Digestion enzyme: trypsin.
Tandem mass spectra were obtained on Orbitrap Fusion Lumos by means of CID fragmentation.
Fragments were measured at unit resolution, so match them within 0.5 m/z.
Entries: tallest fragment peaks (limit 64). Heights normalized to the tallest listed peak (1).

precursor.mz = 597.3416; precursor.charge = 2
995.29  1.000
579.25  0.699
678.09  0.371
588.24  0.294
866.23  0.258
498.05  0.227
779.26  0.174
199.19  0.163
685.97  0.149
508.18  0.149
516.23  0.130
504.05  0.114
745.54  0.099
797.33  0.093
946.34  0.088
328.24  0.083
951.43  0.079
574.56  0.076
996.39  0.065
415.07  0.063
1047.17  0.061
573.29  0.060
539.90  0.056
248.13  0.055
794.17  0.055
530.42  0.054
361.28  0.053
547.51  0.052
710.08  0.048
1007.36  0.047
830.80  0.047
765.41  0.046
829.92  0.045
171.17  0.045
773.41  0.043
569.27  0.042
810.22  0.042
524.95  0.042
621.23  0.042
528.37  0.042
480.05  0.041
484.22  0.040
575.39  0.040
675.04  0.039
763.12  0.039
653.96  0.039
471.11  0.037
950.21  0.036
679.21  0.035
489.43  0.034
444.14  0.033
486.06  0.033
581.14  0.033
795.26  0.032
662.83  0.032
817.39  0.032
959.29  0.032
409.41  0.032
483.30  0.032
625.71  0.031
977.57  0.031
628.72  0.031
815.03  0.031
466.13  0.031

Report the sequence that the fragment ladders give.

A neutral mass of 1192.669 Da follows from the precursor at m/z 597.3416 with charge 2+.

Start at 19.018 (water plus a proton) and follow the y series from the C-terminus:
y2 248.13: +229.11 = perhaps D + N, or K/Q + T (order unknown)
y3 361.28: +113.15 = L/I
y4 508.18: +146.90 = F
y5 621.23: +113.05 = L/I
y6 678.09: +56.86 = G
y7 779.26: +101.17 = T
y8 866.23: +86.97 = S
y9 995.29: +129.06 = E
The last y ion falls 198.39 short of MH+, which corresponds to perhaps P + T, or V + V (order unknown)

b ladder as read from the N-terminus, with a proton (1.007) as the base:
b2 199.19: +198.18 = perhaps P + T, or V + V (order unknown)
b3 328.24: +129.05 = E
b4 415.07: +86.83 = S
b5 516.23: +101.16 = T
b6 573.29: +57.06 = G
b7 685.97: +112.68 = L/I
b9 946.34: +260.37 = perhaps E + M, or F + L/I, or L/I + M(+15.99), or P + Y (order unknown)
The last b ion falls 229.33 short of MH+ minus water, which corresponds to perhaps D + N, or K/Q + T (order unknown)

What the steps support is {198.18}ESTGLFL{229.11}; they leave the rest open. I and L are not distinguished.

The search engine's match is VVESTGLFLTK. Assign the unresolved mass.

- VV: calculated 198.137, observed 198.18
- TK: calculated 229.143, observed 229.11
The peptide's calculated mass is 1192.670 Da.

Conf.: near certain
Fragment ions:
  199.19 b2
  248.13 y2
  328.24 b3
  361.28 y3
  415.07 b4
  498.05 b5-H2O or y9 2+
  508.18 y4
  516.23 b5
  573.29 b6
  588.24 prec-H2O 2+
  621.23 y5
  678.09 y6
  679.21 y6 13C
  685.97 b7
  779.26 y7
  866.23 y8
  946.34 b9
  995.29 y9
  996.39 y9 13C